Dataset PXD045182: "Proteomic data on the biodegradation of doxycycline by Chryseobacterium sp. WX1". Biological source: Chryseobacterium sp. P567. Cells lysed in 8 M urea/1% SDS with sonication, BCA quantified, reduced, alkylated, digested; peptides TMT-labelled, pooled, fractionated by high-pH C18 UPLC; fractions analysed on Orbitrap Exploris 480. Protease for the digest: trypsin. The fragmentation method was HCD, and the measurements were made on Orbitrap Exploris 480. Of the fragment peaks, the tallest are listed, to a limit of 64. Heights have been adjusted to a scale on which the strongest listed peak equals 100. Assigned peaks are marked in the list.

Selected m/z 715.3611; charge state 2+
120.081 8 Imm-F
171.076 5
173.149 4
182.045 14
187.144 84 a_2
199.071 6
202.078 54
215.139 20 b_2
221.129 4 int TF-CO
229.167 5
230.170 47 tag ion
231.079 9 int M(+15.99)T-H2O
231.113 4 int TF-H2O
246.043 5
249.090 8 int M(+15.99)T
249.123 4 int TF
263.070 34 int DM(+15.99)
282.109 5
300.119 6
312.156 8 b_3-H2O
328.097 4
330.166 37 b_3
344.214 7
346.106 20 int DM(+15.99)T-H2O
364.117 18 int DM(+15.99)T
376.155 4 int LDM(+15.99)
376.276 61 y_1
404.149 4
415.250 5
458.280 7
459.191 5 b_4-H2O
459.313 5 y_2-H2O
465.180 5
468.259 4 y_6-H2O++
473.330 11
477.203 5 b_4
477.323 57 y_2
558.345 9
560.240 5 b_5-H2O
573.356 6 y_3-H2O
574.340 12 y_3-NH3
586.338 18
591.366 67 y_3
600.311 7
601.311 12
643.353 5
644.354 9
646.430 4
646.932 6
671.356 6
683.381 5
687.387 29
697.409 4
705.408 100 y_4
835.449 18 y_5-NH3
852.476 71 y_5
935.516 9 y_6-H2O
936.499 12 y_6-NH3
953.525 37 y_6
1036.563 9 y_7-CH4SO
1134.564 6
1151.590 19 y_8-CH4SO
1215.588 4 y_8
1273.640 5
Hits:
1) TLDM(+15.99)TFNNTK(+229.16)	99%
Calculated mass: 1428.7122 Da
Explained intensity: 75%
Bonds covered: 8 of 9
Residues whose order the peaks leave open: T1-L2